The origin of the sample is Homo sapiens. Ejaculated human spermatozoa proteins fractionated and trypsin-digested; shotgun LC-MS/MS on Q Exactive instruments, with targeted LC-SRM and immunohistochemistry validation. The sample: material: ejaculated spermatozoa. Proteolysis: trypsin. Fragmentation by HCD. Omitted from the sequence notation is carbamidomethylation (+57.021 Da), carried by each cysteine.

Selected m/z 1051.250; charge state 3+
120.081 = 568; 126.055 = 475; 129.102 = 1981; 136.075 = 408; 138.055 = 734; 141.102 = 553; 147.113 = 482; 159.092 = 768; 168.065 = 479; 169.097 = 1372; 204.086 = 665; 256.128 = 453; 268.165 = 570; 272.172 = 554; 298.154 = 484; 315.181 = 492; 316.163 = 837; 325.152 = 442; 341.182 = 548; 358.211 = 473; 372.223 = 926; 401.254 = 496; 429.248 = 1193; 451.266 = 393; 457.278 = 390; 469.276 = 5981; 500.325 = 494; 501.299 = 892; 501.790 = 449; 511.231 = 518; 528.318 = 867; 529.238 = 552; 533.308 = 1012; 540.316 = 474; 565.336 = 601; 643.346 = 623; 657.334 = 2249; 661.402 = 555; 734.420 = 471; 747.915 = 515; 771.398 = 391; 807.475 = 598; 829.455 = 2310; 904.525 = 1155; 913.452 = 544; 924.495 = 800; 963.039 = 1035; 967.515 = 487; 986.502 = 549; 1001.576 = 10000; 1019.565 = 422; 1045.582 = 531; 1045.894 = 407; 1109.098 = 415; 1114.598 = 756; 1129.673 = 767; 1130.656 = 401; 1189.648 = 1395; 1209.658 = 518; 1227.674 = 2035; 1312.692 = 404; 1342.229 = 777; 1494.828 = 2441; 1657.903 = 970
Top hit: APFLVDQSQKLPAVPASSWKPPPGLAPPQK [0.99]
PTMs: none | Formula: C148H231N37O39 | Explained intensity: 83% | Protein: Golgi-associated RAB2 interactor protein 5B (GARIN5B, Q8N5Q1) | Position in protein: 412-441 | Residues the ladder does not order: A1-P2, S8-Q9, P12-V14, P15-W19, P23-L25, P28-Q29
Annotation:
120.081 = 568 <immonium F>; 126.055 = 475 <?>; 129.102 = 1981 <y1-H2O>; 136.075 = 408 <?>; 138.055 = 734 <?>; 141.102 = 553 <a2>; 147.113 = 482 <y1>; 159.092 = 768 <immonium W>; 168.065 = 479 <?>; 169.097 = 1372 <b2>; 204.086 = 665 <?>; 256.128 = 453 <PAS internal>; 268.165 = 570 <PAV internal>; 272.172 = 554 <?>; 298.154 = 484 <b3-H2O>; 315.181 = 492 <WK internal>; 316.163 = 837 <b3>; 325.152 = 442 <?>; 341.182 = 548 <?>; 358.211 = 473 <PFL internal>; 372.223 = 926 <y3>; 401.254 = 496 <a4>; 429.248 = 1193 <b4>; 451.266 = 393 <y4-H2O>; 457.278 = 390 <PFLV internal>; 469.276 = 5981 <y4>; 500.325 = 494 <a5>; 501.299 = 892 <y10^2>; 501.790 = 449 <?>; 511.231 = 518 <?>; 528.318 = 867 <b5>; 529.238 = 552 <PASSW internal>; 533.308 = 1012 <PPPGLA internal>; 540.316 = 474 <y5>; 565.336 = 601 <y11^2>; 643.346 = 623 <b6>; 657.334 = 2249 <PASSWK internal>; 661.402 = 555 <?>; 734.420 = 471 <?>; 747.915 = 515 <b14^2>; 771.398 = 391 <b7>; 807.475 = 598 <y8>; 829.455 = 2310 <y16^2>; 904.525 = 1155 <y9>; 913.452 = 544 <?>; 924.495 = 800 <?>; 963.039 = 1035 <y19^2>; 967.515 = 487 <?>; 986.502 = 549 <b9>; 1001.576 = 10000 <y10>; 1019.565 = 422 <y20^2>; 1045.582 = 531 <precursor-NH3^3>; 1045.894 = 407 <?>; 1109.098 = 415 <?>; 1114.598 = 756 <b10>; 1129.673 = 767 <y11>; 1130.656 = 401 <?>; 1189.648 = 1395 <?>; 1209.658 = 518 <b11-H2O>; 1227.674 = 2035 <b11>; 1312.692 = 404 <y25^2>; 1342.229 = 777 <b26^2>; 1494.828 = 2441 <b14>; 1657.903 = 970 <y16>